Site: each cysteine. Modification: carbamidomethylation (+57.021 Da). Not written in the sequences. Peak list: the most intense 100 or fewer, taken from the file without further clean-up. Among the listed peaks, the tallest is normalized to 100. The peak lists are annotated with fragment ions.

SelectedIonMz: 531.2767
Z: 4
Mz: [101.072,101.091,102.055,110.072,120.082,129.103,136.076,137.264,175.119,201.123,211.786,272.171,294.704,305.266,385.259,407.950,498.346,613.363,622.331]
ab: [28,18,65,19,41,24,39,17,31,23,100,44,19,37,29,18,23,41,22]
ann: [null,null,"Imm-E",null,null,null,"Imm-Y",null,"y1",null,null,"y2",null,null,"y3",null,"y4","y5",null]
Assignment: IRDLM[+15.9949]TEYGLTAEDILPR 0.90
PTMs: oxidation on M5
Molecular formula: C92H152N24O31S
Calculated mass: 2121.0776 Da
Intensity explained: 43%
Bonds covered: 5 of 17
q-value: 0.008
Observed mass: 2121.078 Da

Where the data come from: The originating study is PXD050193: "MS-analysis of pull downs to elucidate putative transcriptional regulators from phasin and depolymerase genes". Organism: Cupriavidus necator H16. Sample conditions: strain: Re2058/pCB113 (derived from H16); material: promoter pull-down eluate from crude protein extract; medium: mineral salts medium with canola oil and urea; treatment: promoter DNA pull-down. The digesting enzyme was trypsin. MS instrument: Q Exactive HF. Fragment peaks have been charge-reduced to 1+ wherever their charge could be determined.